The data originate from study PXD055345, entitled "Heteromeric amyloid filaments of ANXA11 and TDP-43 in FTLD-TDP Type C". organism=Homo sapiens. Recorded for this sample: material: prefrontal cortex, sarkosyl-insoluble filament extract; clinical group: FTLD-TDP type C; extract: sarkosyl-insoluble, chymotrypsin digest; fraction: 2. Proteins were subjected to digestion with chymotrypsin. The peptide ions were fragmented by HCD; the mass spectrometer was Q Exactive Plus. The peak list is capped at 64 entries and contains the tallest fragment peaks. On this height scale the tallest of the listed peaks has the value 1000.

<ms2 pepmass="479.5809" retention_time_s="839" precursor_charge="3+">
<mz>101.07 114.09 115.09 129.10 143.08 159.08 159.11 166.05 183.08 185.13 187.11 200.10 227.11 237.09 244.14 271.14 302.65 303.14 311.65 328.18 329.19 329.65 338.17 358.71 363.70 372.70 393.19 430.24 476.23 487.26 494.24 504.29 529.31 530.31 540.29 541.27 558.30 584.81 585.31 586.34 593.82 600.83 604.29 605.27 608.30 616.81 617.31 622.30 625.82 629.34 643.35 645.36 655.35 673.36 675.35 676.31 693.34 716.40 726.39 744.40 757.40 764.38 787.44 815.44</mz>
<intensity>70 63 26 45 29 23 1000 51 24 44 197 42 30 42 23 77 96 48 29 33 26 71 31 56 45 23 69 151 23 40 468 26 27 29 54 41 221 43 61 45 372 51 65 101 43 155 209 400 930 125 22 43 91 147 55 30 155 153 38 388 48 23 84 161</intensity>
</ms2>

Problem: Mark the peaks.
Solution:
mz,ion
159.11,a2
625.82,y12²⁺
494.24,y4
622.30,y5
744.40,b8
593.82,y12-CH4SO²⁺
558.30,y5-CH4SO
617.31,y12-NH3²⁺
187.11,b2
815.44,b9
693.34,y6
616.81,y12-H2O²⁺
716.40,a8
430.24,b4
673.36,b7
629.34,y6-CH4SO
605.27,y5-NH3
302.65,y5-H2O²⁺
655.35,b7-H2O
787.44,a9
271.14,AAQ internal
101.07,imm Q
393.19,y3
604.29,y5-H2O
675.35,y13²⁺
600.83,b12²⁺
166.05,y1
303.14,y5-NH3²⁺
586.34,b6
363.70,b8-H2O²⁺
237.09,y2
200.10,AQ internal
726.39,b8-H2O
328.18,b7-H2O²⁺
338.17,y6-H2O²⁺
676.31,y6-NH3
311.65,y5²⁺
143.08,AA internal
529.31,b5
115.09,AA-CO internal
329.19,y3-CH4SO
476.23,y4-H2O
244.14,SR internal
159.08,SA internal
372.70,b8²⁺
764.38,y7
643.35,y13-CH4SO²⁺

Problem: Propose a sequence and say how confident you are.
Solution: SVSRVGSAAQTRAM(+15.99)
P(correct): 99%

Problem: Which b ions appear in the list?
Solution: b2, b4, b5, b6, b7, b8, b9 and b12.

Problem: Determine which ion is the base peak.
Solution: m/z: 159.11 | Ion: a2 | Description: the first 2 residues (SV), charge 1+, minus CO

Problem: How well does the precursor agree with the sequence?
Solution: Referenced to the computed m/z of 479.5807, the error is +0.5 ppm.

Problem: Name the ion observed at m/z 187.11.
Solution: m/z 187.11 is b2: the first 2 residues (SV), charge 1+.